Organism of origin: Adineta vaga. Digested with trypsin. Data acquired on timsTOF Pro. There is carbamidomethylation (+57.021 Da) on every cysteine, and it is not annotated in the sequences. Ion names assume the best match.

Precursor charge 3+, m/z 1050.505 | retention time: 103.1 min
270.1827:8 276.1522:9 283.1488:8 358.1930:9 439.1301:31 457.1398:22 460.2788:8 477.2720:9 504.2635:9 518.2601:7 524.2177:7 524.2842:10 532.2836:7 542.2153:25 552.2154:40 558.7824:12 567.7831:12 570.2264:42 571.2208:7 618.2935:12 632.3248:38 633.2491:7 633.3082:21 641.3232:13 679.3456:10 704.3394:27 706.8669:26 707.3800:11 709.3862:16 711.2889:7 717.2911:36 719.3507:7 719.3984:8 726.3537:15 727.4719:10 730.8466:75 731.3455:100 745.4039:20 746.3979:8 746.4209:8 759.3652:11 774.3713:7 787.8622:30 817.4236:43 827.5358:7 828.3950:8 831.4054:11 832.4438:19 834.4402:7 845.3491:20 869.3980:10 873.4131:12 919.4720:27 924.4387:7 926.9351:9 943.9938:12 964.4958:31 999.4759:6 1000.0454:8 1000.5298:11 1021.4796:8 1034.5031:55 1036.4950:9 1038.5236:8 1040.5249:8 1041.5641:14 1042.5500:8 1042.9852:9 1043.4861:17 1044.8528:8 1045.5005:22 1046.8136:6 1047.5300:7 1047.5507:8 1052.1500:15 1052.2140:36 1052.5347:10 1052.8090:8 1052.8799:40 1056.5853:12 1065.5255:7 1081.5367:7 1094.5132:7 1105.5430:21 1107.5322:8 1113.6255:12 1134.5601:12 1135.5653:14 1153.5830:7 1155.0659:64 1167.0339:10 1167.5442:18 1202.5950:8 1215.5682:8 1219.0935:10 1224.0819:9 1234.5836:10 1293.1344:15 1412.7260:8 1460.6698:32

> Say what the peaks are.
276.1522,y2
460.2788,y4
504.2635,b4
632.3248,y6
633.3082,b5
704.3394,b6
730.8466,y14^2
731.3455,y14^2 13C
745.4039,y7
787.8622,y15^2
817.4236,b7
832.4438,y8
869.3980,y16^2
919.4720,y9
964.4958,b8
999.4759,y18^2
1034.5031,y10
1042.9852,y19^2
1043.4861,y19^2 13C
1047.5300,b9-H2O
1065.5255,b9
1105.5430,y11
1134.5601,b10-H2O
1135.5653,b10-H2O 13C
1167.0339,y21^2
1167.5442,y21^2 13C
1234.5836,y12
1412.7260,b12
1460.6698,y14

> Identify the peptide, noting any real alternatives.
VWAFEALFTSFIYNPEEADSSLGDALEK
Probability correct: 0.99

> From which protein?
Vitellogenin domain-containing protein (XAT740_LOCUS3252, A0A813TAS0, Adineta ricciae), residues 584 to 611 (not unique: other genes encoding it, 1).

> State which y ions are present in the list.
y2, y4, y6, y7, y8, y9, y10, y11, y12, y14, y15, y16, y18, y19 and y21.

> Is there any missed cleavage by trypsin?
No.

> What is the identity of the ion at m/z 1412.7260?
The peak at m/z 1412.7260 is b12: the first 12 residues (VWAFEALFTSFI), charge 1+.